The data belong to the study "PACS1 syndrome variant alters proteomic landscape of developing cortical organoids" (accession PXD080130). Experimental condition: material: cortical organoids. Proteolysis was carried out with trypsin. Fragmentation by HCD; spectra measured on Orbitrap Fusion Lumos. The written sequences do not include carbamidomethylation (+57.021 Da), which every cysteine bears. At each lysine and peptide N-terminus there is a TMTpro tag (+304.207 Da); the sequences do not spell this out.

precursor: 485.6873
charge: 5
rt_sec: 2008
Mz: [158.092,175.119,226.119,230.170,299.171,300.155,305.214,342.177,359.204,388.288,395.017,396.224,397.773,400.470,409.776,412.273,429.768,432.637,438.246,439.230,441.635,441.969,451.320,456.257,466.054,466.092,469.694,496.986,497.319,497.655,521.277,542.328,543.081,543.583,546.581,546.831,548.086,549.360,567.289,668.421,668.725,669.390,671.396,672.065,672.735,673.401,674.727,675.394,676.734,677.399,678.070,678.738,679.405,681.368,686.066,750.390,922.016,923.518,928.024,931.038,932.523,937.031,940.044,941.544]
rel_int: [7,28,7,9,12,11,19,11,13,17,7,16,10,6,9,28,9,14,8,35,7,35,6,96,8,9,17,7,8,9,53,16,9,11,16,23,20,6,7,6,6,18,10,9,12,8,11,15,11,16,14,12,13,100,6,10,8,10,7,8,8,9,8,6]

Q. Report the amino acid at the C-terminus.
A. Arginine, R.

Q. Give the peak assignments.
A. {"y1 +R": 175.119, "y3 +PS": 359.204, "y4 +P": 456.257, "y6 +PQ": 681.368, "b2²⁺ +GK": 397.773, "b4³⁺ +PK": 441.969, "y1-NH3": 158.092, "y3-NH3": 342.177, "y4-H2O": 438.246, "y4-NH3": 439.230, "y5-NH3": 567.289, "y7-H3PO4": 750.390, "precursor-H3PO4⁵⁺": 466.092, "intact tag": 305.214}

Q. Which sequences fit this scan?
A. GKPKPRS[Phospho]PQPPSR
Estimated probability: 0.99

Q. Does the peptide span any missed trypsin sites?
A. 1 skipped, after R6.